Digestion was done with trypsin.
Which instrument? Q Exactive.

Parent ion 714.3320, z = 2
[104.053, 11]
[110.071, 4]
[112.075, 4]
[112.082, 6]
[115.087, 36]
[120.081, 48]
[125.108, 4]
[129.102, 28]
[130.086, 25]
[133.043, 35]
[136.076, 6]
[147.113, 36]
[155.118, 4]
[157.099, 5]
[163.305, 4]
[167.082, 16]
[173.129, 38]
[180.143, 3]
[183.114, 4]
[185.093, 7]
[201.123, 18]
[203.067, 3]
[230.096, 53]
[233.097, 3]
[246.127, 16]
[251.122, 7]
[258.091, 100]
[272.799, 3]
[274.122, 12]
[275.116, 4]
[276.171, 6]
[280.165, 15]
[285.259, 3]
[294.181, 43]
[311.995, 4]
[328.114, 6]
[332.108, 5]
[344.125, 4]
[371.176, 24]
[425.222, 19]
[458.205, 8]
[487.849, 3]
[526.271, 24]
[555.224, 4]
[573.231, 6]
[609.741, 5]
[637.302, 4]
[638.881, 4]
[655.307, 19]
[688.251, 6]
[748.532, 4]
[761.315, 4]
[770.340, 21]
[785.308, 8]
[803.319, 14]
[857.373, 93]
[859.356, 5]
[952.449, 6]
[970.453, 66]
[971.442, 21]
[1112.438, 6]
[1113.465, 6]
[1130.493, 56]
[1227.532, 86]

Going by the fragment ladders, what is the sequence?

Precursor m/z 714.3320 at 2+ works out to 1426.649 Da neutral mass.

y series, read from the C-terminus, starting from water plus a proton (19.018):
y1 147.113: +128.095 = K
y2 294.181: +147.068 = F
y3 425.222: +131.041 = M
y4 526.271: +101.049 = T
y5 655.307: +129.036 = E
y6 770.340: +115.033 = D
y7 857.373: +87.033 = S
y8 970.453: +113.080 = L/I
y9 1130.493: +160.040 = C(+57.02)
y10 1227.532: +97.039 = P
The last y ion falls 200.12 short of MH+, which corresponds to a gap consistent with L/I + S, or T + V

The b-ion series, read from the N-terminus, with a start of 1.007 (one proton):
b2 201.123: +200.116 = a gap consistent with L/I + S, or T + V
b4 458.205: +257.082 = a gap consistent with C(+57.02) + P, or E + Q

Putting the steps together: [gap 200.116]PC[Carbamidomethyl]LSDETMFK. This is not a full sequence. L = Leu or Ile.

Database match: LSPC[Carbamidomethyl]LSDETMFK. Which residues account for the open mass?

LS weighs 200.116, for the gap of 200.116.
Whole peptide: calculated 1426.647 Da, measured 1426.649.

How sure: 99%
Fragment annotation:
147.11 → y1
294.18 → y2
425.22 → y3
526.27 → y4
655.31 → y5
770.34 → y6
857.37 → y7
970.45 → y8
1130.49 → y9
1227.53 → y10
201.12 → b2
458.21 → b4
129.10 → y1-H2O
130.09 → y1-NH3
276.17 → y2-H2O
637.30 → y5-H2O
952.45 → y8-H2O
1113.47 → y9-NH3
183.11 → b2-H2O
280.17 → b3-H2O
173.13 → a2
157.10 → int(SP-CO)
167.08 → int(SP-H2O)
185.09 → int(SP)
203.07 → int(SD)
230.10 → int(PC[Carbamidomethyl]-CO)
233.10 → int(TM)
246.13 → int(C[Carbamidomethyl]L-CO)
258.09 → int(PC[Carbamidomethyl])
274.12 → int(C[Carbamidomethyl]L)
332.11 → int(SDE)
371.18 → int(PC[Carbamidomethyl]L)
573.23 → int(PC[Carbamidomethyl]LSD)
104.05 → imm M
120.08 → imm F
133.04 → imm C(cam)